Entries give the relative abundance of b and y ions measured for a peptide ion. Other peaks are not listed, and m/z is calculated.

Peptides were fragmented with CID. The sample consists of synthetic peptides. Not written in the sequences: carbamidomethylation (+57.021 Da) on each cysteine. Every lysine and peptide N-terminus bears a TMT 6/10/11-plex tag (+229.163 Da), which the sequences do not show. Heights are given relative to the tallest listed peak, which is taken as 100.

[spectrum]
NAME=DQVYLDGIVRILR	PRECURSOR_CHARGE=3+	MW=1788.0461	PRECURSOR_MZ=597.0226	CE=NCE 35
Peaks
[175.119,2] (y1)
[345.197,4] (b1)
[401.287,3] (y3)
[413.785,100] (y7++)
[471.298,2] (y8++)
[473.256,4] (b2)
[557.388,1] (y4)
[572.324,11] (b3)
[609.372,2] (y10++)
[658.906,1] (y11++)
[694.890,5] (b10++)
[722.935,8] (y12++)
[735.387,8] (b4)
[751.432,5] (b11++)
[807.974,8] (b12++)
[826.562,2] (y7)
[848.472,2] (b5)
[963.498,36] (b6)
[1020.520,3] (b7)

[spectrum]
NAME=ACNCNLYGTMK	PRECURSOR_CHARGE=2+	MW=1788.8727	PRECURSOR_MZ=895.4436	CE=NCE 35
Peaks
[301.207,20] (b1)
[376.276,80] (y1)
[461.238,16] (b2)
[507.316,40] (y2)
[575.281,36] (b3)
[608.364,28] (y3)
[665.385,96] (y4)
[735.312,20] (b4)
[745.344,8] (y10++)
[828.449,100] (y5)
[849.354,76] (b5)
[941.533,32] (y6)
[962.439,68] (b6)
[1055.576,44] (y7)
[1125.502,80] (b7)
[1182.523,16] (b8)
[1215.606,16] (y8)
[1283.571,40] (b9)
[1329.649,20] (y9)
[1414.611,28] (b10)
[1489.680,24] (y10)

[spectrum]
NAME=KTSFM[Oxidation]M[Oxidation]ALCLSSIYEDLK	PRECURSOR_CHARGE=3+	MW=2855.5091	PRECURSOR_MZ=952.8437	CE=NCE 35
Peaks
[376.276,37] (y1)
[448.750,3] (y5++)
[489.360,24] (y2)
[505.292,3] (y6++)
[535.309,8] (b5++)
[548.808,5] (y7++)
[587.428,8] (b1)
[592.324,5] (y8++)
[604.387,21] (y3)
[608.827,3] (b6++)
[644.346,21] (b7++)
[648.866,5] (y9++)
[688.476,5] (b2)
[700.888,21] (b8++)
[728.881,11] (y10++)
[733.429,26] (y4)
[775.508,8] (b3)
[780.903,45] (b9++)
[785.423,3] (y11++)
[820.942,18] (y12++)
[837.445,26] (b10++)
[880.961,50] (b11++)
[896.493,100] (y5)
[922.576,47] (b4)
[924.477,87] (b12++)
[967.977,3] (y14++)
[981.019,21] (b13++)
[1009.577,16] (y6)
[1062.551,29] (b14++)
[1069.612,5] (b5)
[1096.609,29] (y7)
[1127.072,13] (b15++)
[1135.551,11] (y17++)
[1183.641,45] (y8)
[1184.586,50] (b16++)
[1216.647,11] (b6)
[1241.128,32] (b17++)
[1287.684,5] (b7)
[1296.725,16] (y9)
[1400.768,5] (b8)
[1456.755,11] (y10)
[1560.799,3] (b9)
[1569.840,5] (y11)
[1673.883,3] (b10)